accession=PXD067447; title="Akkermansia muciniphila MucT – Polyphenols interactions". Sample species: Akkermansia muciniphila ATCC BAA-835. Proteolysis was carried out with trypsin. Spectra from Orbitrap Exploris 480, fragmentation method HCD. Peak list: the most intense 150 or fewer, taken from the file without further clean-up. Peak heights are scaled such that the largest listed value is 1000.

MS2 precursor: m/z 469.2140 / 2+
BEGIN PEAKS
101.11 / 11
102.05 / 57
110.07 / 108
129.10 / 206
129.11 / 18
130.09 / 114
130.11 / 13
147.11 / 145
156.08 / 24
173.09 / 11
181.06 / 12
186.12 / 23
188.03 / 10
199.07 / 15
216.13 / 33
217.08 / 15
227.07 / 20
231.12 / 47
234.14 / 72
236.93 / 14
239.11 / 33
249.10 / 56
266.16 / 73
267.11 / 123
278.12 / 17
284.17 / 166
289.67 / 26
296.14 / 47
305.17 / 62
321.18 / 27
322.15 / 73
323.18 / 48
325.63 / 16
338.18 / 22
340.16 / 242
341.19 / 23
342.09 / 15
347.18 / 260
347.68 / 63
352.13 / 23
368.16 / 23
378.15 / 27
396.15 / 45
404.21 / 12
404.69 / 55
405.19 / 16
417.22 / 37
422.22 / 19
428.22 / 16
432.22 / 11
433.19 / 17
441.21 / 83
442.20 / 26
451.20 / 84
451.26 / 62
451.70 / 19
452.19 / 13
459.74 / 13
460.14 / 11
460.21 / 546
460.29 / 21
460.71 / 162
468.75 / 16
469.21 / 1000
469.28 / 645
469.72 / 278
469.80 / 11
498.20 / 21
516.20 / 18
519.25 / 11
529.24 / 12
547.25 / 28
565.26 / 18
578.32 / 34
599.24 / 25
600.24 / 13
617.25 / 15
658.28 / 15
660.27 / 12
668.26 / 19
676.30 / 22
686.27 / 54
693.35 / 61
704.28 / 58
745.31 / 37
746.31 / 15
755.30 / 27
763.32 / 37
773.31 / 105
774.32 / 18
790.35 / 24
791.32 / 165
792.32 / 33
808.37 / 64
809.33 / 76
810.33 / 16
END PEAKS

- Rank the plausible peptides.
  EDDRTSSK, 99%

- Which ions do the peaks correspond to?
  imm K at 101.11; a(1) at 102.05; y(1)-H2O at 129.10; imm R at 129.11; y(1)-NH3 at 130.09; y(1)-H2O M+1 at 130.11; y(1) at 147.11; y(2)-H2O at 216.13; a(2) at 217.08; b(2)-H2O at 227.07; y(2) at 234.14; y(5)++ at 289.67; y(3) at 321.18; y(6)-H2O++ at 338.18; b(3)-H2O at 342.09; y(6)++ at 347.18; y(6)++ M+1 at 347.68; y(4)-H2O at 404.21; y(7)++ at 404.69; y(7)++ M+1 at 405.19; y(4) at 422.22; int RTSS at 432.22; p-H2O++ at 460.21; p-H2O++ M+1 at 460.71; p++ at 469.21; p++ M+1 at 469.72; b(4)-H2O at 498.20; b(4) at 516.20; y(5) at 578.32; b(5)-H2O at 599.24; b(5) at 617.25; b(6)-H2O at 686.27; y(6) at 693.35; b(6) at 704.28; a(7) at 763.32; b(7)-H2O at 773.31; b(7)-H2O M+1 at 774.32; b(7) at 791.32; b(7) M+1 at 792.32; y(7) at 808.37